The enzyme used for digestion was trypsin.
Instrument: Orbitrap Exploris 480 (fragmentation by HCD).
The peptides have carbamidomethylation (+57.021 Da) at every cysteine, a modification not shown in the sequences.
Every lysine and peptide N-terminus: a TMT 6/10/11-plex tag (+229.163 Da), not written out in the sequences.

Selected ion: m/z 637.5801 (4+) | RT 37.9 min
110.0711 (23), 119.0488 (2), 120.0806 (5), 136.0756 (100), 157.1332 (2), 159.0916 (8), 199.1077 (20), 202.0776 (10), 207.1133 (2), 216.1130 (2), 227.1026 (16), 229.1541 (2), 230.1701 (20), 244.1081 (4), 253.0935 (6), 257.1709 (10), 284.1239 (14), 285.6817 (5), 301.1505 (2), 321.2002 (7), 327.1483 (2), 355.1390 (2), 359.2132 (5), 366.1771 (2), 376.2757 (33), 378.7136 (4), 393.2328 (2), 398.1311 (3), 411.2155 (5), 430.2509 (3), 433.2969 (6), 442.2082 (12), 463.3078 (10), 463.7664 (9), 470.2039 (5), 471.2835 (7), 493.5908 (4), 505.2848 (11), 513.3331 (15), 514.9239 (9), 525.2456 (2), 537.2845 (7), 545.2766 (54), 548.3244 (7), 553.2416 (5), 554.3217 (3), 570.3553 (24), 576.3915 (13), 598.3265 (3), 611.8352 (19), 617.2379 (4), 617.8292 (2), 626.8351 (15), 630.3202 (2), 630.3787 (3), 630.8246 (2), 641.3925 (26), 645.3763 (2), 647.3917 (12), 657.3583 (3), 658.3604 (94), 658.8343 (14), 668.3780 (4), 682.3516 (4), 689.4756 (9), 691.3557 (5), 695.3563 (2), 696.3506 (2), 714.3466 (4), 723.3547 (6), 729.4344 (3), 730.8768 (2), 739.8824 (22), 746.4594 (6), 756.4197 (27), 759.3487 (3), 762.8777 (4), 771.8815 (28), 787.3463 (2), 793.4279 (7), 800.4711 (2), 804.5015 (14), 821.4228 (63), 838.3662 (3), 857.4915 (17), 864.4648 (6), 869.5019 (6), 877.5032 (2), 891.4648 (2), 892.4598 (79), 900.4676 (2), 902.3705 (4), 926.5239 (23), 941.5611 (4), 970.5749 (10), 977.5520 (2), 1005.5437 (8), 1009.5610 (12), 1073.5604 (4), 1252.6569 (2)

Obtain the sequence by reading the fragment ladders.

The 4+ precursor at m/z 637.5801 corresponds to a neutral mass of 2546.291 Da.

Start at 19.018 (water plus a proton) and follow the y series from the C-terminus:
y1 376.2757: +357.2579 = K(+229.16)
y2 513.3331: +137.0574 = H
y3 570.3553: +57.0222 = G
y4 641.3925: +71.0372 = A
y5 756.4197: +115.0272 = D
y6 869.5019: +113.0822 = L/I
y7 926.5239: +57.0220 = G
y8 1073.5604: +147.0365 = M(+15.99)
Remaining mass between the last y ion and MH+: 1473.74 = a stretch of undetermined residues

b series, reading in from the N-terminus, initial value a proton (1.007):
b1 359.2132: +358.2059 = E with the terminal +229.16
b2 430.2509: +71.0377 = A
b3 545.2766: +115.0257 = D
b4 658.3604: +113.0838 = L/I
b5 821.4228: +163.0624 = Y
b6 892.4598: +71.0370 = A
b7 1005.5437: +113.0839 = L/I

The complement of y 1073.5604 lies 469.20 from b 1005.5437: a stretch of undetermined residues

Putting the steps together: EADLYAL[gap 469.20]M(ox)GLDAGHK. This is not a full sequence. Read L as L or I.

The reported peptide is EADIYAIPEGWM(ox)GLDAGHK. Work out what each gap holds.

PEGW weighs 469.196, for the gap of 469.20.
The whole peptide comes to 2546.288 Da, against 2546.291 measured.

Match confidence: firm
Interpreted peaks: H immonium at 110.0711, Y immonium at 136.0756, W immonium at 159.0916, int. PE-CO at 199.1077, int. GW-CO at 216.1130, int. PE at 227.1026, tag ion at 230.1701, int. GW at 244.1081, y2^2 at 257.1709, int. PEG at 284.1239, y3^2 at 285.6817, y4^2 at 321.2002, b1 at 359.2132, y1 at 376.2757, y5^2 at 378.7136, b2 at 430.2509, y7^2 at 463.7664, int. PEGW at 470.2039, y8-CH4SO^2 at 505.2848, y2 at 513.3331, y12^3 at 514.9239, y8^2 at 537.2845, b3 at 545.2766, y3 at 570.3553, y9-CH4SO^2 at 598.3265, int. PEGWM(ox) at 617.2379, y10-CH4SO^2 at 626.8351, y9^2 at 630.3202, y9^2 isotope at 630.8246, y4 at 641.3925, b4 at 658.3604, y10^2 at 658.8343, y11-CH4SO^2 at 691.3557, y11-H2O^2 at 714.3466, y11^2 at 723.3547, y12-CH4SO^2 at 739.8824, y5 at 756.4197, y12-H2O^2 at 762.8777, y12^2 at 771.8815, a5 at 793.4279, b5 at 821.4228, a6 at 864.4648, y6 at 869.5019, b6 at 892.4598, y7 at 926.5239, a7 at 977.5520, b7 at 1005.5437, y8-CH4SO at 1009.5610, y8 at 1073.5604, y10-CH4SO at 1252.6569